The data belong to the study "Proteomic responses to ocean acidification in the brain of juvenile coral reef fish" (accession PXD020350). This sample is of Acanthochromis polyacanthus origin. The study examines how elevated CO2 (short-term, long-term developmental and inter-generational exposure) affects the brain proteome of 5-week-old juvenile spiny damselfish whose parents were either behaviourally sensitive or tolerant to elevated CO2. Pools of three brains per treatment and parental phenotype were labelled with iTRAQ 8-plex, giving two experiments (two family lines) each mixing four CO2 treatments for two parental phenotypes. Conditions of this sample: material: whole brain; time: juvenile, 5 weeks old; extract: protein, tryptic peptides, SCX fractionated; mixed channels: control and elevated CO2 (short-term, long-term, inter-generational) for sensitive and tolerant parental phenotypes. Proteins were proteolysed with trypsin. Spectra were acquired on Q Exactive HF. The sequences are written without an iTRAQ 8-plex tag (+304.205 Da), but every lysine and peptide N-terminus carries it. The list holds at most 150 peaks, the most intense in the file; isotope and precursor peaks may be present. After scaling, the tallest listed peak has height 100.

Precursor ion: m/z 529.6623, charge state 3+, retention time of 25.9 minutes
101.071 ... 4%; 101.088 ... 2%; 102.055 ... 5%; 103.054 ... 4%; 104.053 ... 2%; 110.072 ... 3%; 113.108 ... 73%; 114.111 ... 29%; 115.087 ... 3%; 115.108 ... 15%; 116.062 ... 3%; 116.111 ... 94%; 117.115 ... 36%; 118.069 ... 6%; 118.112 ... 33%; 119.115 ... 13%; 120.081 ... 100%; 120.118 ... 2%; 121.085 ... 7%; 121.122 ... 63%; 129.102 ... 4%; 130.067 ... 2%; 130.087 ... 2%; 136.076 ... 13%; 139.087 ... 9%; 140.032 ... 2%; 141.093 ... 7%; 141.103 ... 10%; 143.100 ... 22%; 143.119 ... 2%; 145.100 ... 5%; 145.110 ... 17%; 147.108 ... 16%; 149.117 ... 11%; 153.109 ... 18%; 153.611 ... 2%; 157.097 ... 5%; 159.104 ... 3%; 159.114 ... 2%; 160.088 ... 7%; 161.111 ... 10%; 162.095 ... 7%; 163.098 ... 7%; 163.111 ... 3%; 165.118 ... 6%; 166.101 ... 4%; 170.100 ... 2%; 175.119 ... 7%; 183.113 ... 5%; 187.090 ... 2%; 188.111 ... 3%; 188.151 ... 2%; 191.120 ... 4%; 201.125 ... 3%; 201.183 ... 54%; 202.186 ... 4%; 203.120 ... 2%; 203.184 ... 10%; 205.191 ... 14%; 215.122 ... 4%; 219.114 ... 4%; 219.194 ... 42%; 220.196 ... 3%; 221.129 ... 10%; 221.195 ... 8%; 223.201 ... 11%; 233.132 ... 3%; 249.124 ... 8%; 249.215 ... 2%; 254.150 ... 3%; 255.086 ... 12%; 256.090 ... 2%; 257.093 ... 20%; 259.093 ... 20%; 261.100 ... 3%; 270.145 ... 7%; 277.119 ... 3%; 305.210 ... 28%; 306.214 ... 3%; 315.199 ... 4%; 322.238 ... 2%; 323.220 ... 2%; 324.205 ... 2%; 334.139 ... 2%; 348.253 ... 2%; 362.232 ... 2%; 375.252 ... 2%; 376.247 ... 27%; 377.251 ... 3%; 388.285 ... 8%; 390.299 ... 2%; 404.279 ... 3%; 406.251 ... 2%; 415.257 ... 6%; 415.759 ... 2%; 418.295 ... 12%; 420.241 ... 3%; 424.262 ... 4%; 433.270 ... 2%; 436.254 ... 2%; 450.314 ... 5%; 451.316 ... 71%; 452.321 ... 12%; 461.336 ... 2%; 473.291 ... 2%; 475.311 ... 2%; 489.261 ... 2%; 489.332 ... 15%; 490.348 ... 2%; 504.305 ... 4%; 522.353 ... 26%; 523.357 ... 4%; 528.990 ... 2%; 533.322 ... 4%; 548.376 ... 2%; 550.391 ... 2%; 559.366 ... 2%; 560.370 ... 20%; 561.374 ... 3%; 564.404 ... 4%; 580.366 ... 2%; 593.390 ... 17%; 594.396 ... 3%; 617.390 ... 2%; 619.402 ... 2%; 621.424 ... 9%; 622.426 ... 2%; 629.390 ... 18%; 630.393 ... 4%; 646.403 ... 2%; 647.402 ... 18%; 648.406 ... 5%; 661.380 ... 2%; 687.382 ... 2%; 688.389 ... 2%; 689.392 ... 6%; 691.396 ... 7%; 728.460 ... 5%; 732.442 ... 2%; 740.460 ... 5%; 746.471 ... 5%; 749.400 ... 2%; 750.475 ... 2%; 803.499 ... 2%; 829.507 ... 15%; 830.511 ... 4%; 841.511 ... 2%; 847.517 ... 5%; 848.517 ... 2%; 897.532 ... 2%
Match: ALASVTFAAK
Assignment confidence: 99%
Other possibilities: -
Theoretical neutral mass: 1585.9653 Da; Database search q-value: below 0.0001; Neutral mass: 1585.965 Da; Stretches of unproven order: none
Peak identities:
- 113.108: reporter
- 114.111: reporter
- 115.108: reporter
- 116.111: reporter
- 117.115: reporter
- 118.112: reporter
- 119.115: reporter
- 120.118: reporter
- 121.122: reporter
- 305.210: cleaved tag
- 306.214: cleaved tag isotope
- 348.253: a1+
- 376.247: b1+
- 377.251: b1+ isotope
- 451.316: y1+
- 452.321: y1+ isotope
- 461.336: a2+
- 489.332: b2+
- 522.353: y2+
- 523.357: y2+ isotope
- 560.370: b3+
- 561.374: b3+ isotope
- 593.390: y3+
- 594.396: y3+ isotope
- 619.402: a4+
- 629.390: b4-H2O+
- 630.393: b4-H2O+ isotope
- 647.402: b4+
- 648.406: b4+ isotope
- 728.460: b5-H2O+
- 740.460: y4+
- 746.471: b5+
- 829.507: b6-H2O+
- 830.511: b6-H2O+ isotope
- 841.511: y5+
- 847.517: b6+
- 848.517: b6+ isotope